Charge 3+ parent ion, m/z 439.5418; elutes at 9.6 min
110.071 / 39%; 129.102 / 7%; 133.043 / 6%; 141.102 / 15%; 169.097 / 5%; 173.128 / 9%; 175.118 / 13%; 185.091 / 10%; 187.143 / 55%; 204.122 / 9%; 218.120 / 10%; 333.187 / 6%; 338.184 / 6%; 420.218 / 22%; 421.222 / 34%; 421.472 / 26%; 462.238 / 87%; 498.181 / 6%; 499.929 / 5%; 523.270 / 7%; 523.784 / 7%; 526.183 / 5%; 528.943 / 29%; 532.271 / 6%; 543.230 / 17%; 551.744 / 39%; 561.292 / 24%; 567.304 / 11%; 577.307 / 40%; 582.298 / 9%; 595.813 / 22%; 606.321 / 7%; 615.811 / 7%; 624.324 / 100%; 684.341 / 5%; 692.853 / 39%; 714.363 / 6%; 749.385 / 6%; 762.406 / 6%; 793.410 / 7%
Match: TIC[Carbamidomethyl]NNHPGTFR 75%
Fragment assignments: [(110.07, "H immonium"), (133.04, "C(cam) immonium"), (175.12, "y(1)+"), (187.14, "a(2)+"), (462.24, "y(4)-H2O+"), (526.18, "int(C[Carbamidomethyl]NNH)"), (543.23, "y(9)-NH3++"), (551.74, "y(9)++"), (577.31, "y(5)+"), (714.36, "y(6)+")]

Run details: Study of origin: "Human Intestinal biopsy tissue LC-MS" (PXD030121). Organism: Homo sapiens. Experimental condition: material: colon biopsy tissue; clinical group: severe ulcerative colitis; treatment: none (no infliximab history). The protease used was trypsin. Peptides were fragmented with HCD and the spectra were recorded on Orbitrap Exploris 480.